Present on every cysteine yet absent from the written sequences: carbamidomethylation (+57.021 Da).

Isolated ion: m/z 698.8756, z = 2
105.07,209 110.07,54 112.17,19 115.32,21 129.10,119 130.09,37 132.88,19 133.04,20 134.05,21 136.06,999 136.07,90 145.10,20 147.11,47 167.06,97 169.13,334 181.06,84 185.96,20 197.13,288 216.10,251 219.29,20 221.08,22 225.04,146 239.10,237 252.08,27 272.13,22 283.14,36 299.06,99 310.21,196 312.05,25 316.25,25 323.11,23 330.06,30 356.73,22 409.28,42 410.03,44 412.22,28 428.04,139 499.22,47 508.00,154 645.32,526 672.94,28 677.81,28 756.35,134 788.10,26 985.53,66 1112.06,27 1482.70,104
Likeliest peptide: SQPVLVQPGQTDK (90%)
Molecular formula: C60H101N17O21
Theoretical neutral mass: 1395.7358 Da
Matched intensity: 29%
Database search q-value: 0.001
Precursor neutral mass: 1395.737 Da
Assigned peaks: 129.10 [y1-H2O], 130.09 [y1-NH3], 147.11 [y1], 216.10 [b2], 310.21 [PVL internal], 412.22 [b4], 499.22 [PGQTD internal], 645.32 [y6], 756.35 [y7-NH3], 985.53 [y9]

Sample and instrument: Phosphopeptide enrichment by HAMMOC; proteomics LC-MS/MS processed with MaxQuant. enzyme=trypsin.